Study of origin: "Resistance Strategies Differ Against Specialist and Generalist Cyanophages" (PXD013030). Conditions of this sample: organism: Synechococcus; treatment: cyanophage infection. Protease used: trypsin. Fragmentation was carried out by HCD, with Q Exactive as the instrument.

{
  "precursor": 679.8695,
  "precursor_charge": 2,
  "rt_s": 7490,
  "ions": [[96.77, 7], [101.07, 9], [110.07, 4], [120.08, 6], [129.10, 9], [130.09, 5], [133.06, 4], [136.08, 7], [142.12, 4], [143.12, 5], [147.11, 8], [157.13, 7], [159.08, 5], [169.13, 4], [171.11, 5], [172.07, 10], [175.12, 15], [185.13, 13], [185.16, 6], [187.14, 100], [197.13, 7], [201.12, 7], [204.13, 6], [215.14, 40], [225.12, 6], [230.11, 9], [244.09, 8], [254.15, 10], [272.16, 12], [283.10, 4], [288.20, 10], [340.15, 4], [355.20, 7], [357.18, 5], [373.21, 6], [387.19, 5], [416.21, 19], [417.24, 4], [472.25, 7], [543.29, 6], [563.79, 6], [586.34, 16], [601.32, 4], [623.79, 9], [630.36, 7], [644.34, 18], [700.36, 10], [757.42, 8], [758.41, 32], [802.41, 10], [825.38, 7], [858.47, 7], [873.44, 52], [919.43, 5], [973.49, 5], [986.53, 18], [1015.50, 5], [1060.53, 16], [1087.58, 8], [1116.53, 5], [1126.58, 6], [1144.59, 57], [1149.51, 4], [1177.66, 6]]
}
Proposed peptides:
1. TIGTLDGANVEIR - 0.80
2. TIGTLDGANVELR - 0.15
Measured neutral mass: 1357.724 Da
Ions assigned, assuming the first:
a2 187.14
y11 1144.59
y8 873.44
b2 215.14
y7 758.41
y9 986.53
y1 175.12
b3 272.16
y2 288.20
b3-H2O 254.15
int(DGA) 244.09
y10 1087.58
b4-H2O 355.20
b2-H2O 197.13
y5 630.36
y11-H2O++ 563.79
b4 373.21
y11-H2O 1126.58
int(IG-CO) 143.12
int(GTLD) 387.19
int(GT) 159.08
int(IG) 171.11
int(LDGA) 357.18
y3 417.24
b6 601.32